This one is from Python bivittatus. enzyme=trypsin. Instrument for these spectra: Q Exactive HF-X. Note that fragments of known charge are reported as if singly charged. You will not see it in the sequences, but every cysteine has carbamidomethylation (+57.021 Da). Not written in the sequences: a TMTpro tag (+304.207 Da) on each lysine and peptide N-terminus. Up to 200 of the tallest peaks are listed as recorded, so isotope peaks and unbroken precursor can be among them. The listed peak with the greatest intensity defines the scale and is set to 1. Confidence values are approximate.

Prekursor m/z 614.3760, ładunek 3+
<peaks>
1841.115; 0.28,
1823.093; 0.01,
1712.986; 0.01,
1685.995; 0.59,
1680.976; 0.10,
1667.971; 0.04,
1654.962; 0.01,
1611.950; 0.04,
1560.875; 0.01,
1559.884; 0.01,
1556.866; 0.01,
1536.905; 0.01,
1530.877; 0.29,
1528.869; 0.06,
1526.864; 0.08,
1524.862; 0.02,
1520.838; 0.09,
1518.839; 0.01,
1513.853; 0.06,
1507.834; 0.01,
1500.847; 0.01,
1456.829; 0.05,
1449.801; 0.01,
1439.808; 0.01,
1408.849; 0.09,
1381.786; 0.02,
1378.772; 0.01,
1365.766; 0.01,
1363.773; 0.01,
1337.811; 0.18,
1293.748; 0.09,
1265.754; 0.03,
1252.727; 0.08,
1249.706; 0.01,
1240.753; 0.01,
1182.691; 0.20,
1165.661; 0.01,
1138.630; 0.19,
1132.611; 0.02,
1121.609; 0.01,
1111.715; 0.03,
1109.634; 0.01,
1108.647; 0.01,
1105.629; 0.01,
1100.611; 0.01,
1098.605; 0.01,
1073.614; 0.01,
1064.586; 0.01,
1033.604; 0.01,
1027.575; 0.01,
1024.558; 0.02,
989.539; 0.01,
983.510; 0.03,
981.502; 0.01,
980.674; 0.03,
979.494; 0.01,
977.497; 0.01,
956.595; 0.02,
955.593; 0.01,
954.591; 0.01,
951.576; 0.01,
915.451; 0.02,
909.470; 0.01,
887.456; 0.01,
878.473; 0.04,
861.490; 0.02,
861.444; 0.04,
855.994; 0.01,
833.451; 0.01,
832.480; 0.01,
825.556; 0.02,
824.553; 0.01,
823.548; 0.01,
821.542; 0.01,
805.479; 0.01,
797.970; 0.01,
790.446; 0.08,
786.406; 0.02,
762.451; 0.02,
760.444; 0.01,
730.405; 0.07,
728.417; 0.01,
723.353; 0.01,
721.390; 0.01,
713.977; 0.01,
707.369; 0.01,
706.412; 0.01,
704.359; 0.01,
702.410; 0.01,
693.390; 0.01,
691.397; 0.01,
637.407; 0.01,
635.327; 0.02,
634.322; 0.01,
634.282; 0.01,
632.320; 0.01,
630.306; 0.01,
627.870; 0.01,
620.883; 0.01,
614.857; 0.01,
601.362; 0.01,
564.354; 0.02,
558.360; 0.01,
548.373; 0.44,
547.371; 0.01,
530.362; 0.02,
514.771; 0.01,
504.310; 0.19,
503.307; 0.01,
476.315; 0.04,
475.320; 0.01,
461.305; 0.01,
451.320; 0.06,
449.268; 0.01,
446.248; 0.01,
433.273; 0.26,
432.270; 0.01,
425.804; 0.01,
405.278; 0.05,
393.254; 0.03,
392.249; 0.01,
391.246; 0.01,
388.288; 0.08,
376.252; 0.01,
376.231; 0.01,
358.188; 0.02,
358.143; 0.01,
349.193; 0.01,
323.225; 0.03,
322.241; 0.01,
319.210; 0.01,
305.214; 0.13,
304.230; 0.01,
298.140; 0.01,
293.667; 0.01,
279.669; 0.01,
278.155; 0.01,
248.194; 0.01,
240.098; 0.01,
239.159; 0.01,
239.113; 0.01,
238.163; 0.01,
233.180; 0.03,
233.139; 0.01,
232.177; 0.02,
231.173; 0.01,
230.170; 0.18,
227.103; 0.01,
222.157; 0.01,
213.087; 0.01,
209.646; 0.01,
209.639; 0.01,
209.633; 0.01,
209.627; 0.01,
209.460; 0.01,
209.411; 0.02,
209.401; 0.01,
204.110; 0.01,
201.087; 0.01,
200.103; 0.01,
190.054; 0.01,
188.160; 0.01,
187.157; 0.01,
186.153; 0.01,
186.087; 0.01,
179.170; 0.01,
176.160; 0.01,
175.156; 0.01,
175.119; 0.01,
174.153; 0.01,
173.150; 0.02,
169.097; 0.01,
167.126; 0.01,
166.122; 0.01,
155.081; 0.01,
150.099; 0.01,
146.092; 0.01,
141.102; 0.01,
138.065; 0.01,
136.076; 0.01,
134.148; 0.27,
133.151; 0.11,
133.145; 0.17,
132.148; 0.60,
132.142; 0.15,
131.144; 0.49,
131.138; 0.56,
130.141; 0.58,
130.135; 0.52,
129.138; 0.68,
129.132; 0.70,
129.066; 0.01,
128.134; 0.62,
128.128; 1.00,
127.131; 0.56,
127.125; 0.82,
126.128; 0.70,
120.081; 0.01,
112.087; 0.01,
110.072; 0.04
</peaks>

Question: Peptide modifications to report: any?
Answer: No, none.

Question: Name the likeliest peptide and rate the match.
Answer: QAPEMKPK (99%)

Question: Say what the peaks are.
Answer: y1 at 451.320, y2 at 548.373, y3 at 980.674, y4 at 1111.715, y5 at 1240.753, y5++ at 620.883, y6 at 1337.811, y7 at 1408.849, b1 at 433.273, b2 at 504.310, b3 at 601.362, b4 at 730.405, b5 at 861.444, b6 at 1293.748, y2-H2O at 530.362, a1 at 405.278, a2 at 476.315, a4 at 702.410, a5 at 833.451, a6 at 1265.754, precursor at 1841.115, int APE at 298.140, int PEM at 358.143, int EMK at 693.390, int PEMK at 790.446, intact tag at 305.214, reporter at 126.128, reporter at 127.125, reporter at 127.131, reporter at 128.128, reporter at 128.134, reporter at 129.132, reporter at 129.138, reporter at 130.135, reporter at 130.141, reporter at 131.138, reporter at 131.144, reporter at 132.142, reporter at 132.148, reporter at 133.145, reporter at 133.151, reporter at 134.148

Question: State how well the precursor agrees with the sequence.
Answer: Taking 614.3760 as the calculated m/z, the error equals 0.0 ppm.

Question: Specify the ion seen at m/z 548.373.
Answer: The ion y2 gives the peak at m/z 548.373; it corresponds to the last 2 residues (PK), charge 1+.

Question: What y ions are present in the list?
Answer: y1, y2, y3, y4, y5, y6 and y7.